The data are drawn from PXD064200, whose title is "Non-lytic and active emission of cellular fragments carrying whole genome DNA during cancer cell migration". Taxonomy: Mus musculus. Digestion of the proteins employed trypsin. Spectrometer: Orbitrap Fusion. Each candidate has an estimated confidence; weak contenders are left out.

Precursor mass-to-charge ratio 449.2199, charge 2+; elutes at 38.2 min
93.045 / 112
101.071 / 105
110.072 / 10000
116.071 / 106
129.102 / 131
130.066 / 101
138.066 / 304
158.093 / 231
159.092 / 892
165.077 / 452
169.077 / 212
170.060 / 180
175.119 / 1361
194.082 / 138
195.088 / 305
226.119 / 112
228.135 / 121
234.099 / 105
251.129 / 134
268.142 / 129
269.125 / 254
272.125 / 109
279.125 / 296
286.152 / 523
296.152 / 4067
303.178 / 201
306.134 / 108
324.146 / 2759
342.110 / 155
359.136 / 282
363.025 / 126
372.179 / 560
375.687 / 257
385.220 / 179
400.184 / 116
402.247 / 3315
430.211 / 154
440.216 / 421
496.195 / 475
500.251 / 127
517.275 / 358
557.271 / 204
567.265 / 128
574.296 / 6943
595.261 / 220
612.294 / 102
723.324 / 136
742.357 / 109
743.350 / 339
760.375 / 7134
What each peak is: [(175.12, "y1"), (303.18, "y2"), (402.25, "y3"), (517.28, "y4"), (574.30, "y5"), (760.38, "y6"), (324.15, "b2"), (496.20, "b4"), (595.26, "b5"), (723.32, "b6"), (158.09, "y1-17"), (286.15, "y2-17"), (385.22, "y3-17"), (500.25, "y4-17"), (557.27, "y5-17"), (743.35, "y6-17"), (372.18, "y6-17(2+)"), (306.13, "b2-18"), (296.15, "a2"), (567.27, "a5"), (440.22, "precursor-18(2+)"), (228.14, "internal VQ"), (272.13, "internal GDV"), (359.14, "internal WGD"), (400.18, "internal GDVQ"), (101.07, "Imm-Q"), (110.07, "Imm-H"), (159.09, "Imm-W")]
Shortlist:
1. HWGDVQR [confident]
PTMs: none | Error: -0.1 ppm | Cleavage: one end was not made by the enzyme | Order taken from the database: none